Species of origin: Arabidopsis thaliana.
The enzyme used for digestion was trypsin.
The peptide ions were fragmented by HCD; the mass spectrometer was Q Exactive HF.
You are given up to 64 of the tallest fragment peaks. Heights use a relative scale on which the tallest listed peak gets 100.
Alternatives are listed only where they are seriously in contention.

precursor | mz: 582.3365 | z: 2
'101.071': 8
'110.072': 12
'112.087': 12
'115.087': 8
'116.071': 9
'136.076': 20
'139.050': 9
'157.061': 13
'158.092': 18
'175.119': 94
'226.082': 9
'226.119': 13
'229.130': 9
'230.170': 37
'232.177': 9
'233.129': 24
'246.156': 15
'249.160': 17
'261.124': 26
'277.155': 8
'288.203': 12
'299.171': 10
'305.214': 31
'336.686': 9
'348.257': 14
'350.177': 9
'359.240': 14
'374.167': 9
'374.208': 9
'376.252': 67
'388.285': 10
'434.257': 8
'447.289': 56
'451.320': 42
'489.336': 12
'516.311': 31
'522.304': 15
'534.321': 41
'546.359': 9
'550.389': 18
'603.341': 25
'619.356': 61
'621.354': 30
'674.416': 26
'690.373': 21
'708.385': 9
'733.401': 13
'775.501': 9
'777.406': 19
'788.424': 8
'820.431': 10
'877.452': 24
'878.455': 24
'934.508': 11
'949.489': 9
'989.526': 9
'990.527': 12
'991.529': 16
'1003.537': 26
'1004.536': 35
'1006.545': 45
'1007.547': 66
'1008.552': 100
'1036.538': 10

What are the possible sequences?
[TMTpro]-ALGQVSER, firm

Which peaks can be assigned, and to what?
101.071: Q immonium
112.087: R-NH3 immonium
158.092: y1-NH3
175.119: y1
305.214: tag ion
348.257: a1
374.167: y3-NH3
376.252: b1
489.336: b2
546.359: b3
674.416: b4
788.424: y7
Probably mixed in: [TMTpro]-AASSSSAGSNPYIAR, charge 3, m/z 581.64; its peaks: y2 246.156, y3 359.240, b2 447.289, y4 522.304, b3 534.321, y5 619.356, b4 621.354, b5 708.385, y6 733.401, y7 820.431, y8 877.452